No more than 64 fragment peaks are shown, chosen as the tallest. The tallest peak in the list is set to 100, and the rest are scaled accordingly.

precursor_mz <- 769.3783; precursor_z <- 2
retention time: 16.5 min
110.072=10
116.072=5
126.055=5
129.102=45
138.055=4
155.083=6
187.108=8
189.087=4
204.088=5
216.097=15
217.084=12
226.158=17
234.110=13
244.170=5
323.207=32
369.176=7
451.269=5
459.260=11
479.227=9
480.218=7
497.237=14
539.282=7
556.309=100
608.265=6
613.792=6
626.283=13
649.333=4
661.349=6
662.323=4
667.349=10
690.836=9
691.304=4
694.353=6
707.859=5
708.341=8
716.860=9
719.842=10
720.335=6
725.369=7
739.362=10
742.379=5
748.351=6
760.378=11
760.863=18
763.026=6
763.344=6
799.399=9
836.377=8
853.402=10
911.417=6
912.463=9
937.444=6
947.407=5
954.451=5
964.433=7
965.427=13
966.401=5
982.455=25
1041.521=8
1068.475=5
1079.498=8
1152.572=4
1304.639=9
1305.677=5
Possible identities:
  (-17.03)-QEKQELNEPPKQS - almost certain
Elemental formula: C65H104N18O25
Error: +0.0 ppm
Intensity explained: 69%
Bond coverage: 10 of 12
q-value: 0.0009
Measured neutral mass: 1536.742 Da
Order not fixed by the main ion series: Q1-E2, P10-K11
Matched peaks:
| m/z | ion |
|---|---|
| 234.110 | y2 |
| 459.260 | y4 |
| 556.309 | y5 |
| 799.399 | y7 |
| 912.463 | y8 |
| 1041.521 | y9 |
| 649.333 | y11++ |
| 369.176 | b3 |
| 497.237 | b4 |
| 626.283 | b5 |
| 739.362 | b6 |
| 853.402 | b7 |
| 982.455 | b8 |
| 1079.498 | b9 |
| 1304.639 | b11 |
| 716.860 | b12++ |
| 216.097 | y2-H2O |
| 217.084 | y2-NH3 |
| 539.282 | y5-NH3 |
| 667.349 | y6-H2O |
| 1152.572 | y10-NH3 |
| 479.227 | b4-H2O |
| 480.218 | b4-NH3 |
| 608.265 | b5-H2O |
| 836.377 | b7-NH3 |
| 964.433 | b8-H2O |
| 965.427 | b8-NH3 |
| 707.859 | b12-H2O++ |
| 708.341 | b12-NH3++ |
| 954.451 | a8 |
| 760.378 | parent-H2O++ |
| 760.863 | parent-NH3++ |
| 226.158 | int PK |
| 323.207 | int PPK |
| 451.269 | int PPKQ |

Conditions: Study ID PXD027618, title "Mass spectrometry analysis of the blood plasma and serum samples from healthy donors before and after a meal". The sample under study is from Homo sapiens. Sample conditions: material: blood serum; clinical group: healthy; extract: endogenous peptides (below 10 kDa ultrafiltrate, C18 desalted). Prep note: protease digestion skipped. Instrument = Q Exactive HF.